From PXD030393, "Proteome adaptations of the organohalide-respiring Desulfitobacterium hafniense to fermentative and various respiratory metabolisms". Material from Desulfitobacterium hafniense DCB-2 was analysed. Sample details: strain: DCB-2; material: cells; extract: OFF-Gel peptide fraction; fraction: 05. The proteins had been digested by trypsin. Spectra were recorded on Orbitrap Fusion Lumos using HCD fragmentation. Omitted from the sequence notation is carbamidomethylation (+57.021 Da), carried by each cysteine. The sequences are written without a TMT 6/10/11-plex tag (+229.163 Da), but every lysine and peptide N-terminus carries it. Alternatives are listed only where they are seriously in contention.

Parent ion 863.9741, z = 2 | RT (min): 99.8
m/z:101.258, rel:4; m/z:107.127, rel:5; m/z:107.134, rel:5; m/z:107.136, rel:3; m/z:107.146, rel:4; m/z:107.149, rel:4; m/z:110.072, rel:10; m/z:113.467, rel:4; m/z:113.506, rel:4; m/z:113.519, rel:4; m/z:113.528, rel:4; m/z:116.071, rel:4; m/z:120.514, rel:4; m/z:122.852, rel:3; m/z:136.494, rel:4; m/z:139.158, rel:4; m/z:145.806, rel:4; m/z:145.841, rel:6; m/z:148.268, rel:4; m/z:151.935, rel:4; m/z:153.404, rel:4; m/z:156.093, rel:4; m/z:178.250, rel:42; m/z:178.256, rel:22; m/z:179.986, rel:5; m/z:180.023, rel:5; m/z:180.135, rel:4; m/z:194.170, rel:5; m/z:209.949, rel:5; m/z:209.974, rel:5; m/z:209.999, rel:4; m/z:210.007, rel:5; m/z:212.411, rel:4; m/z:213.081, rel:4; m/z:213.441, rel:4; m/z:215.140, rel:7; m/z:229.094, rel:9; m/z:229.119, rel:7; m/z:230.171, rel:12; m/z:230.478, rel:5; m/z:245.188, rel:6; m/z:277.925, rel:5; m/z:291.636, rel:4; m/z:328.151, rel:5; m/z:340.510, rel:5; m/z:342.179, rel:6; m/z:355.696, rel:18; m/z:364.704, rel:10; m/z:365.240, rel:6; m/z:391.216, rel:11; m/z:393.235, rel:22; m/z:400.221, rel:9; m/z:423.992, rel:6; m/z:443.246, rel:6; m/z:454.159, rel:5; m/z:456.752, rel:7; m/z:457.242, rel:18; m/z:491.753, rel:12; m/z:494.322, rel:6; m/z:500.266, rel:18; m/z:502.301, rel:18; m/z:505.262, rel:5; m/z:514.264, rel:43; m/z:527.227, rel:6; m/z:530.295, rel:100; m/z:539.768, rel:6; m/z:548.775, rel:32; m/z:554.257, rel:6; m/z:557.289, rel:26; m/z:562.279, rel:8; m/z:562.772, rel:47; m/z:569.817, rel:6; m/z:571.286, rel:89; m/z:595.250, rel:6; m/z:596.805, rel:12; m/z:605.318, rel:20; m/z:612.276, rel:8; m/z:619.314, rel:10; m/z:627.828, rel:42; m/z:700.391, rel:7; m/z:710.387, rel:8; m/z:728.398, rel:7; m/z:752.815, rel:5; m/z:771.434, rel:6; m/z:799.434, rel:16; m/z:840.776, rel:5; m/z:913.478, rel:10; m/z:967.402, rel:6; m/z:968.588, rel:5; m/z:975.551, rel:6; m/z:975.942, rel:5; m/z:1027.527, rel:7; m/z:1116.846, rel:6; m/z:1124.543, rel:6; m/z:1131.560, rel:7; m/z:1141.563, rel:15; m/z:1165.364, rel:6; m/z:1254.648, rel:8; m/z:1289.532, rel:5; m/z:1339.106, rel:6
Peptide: YHPTANNNLVELL
ID confidence: 99%
Elemental formula: C75[13C]4H124N19[15N]O23; Calculated monoisotopic mass: 1725.9253 Da; Share of listed intensity explained: 51%; Cleavages seen: 9 of 12; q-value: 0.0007; Protein match: CoA-substrate-specific enzyme activase (Dhaf_2933, B8FYN3); Residues: 1228-1240; Organism: Desulfitobacterium hafniense; Peptide ends: one end was not made by the enzyme; Residues the ladder does not order: P3-T4, V10-E11
Marked peaks:
ion	m/z
y2	245.19
b1	393.24
b2	530.30
b4	728.40
b5	799.43
b6	913.48
b6^2	457.24
b7	1027.53
b7^2	514.26
b8	1141.56
b8^2	571.29
b9	1254.65
b9^2	627.83
b4-H2O	710.39
b7-H2O^2	505.26
b8-NH3	1124.54
b8-H2O^2	562.28
b8-NH3^2	562.77
b9-NH3^2	619.31
a1	365.24
a2	502.30
a5	771.43
internal NN	229.09
internal VE	229.12
internal NNL	342.18
internal PTANNN	612.28
imm. H	110.07
intact tag	230.17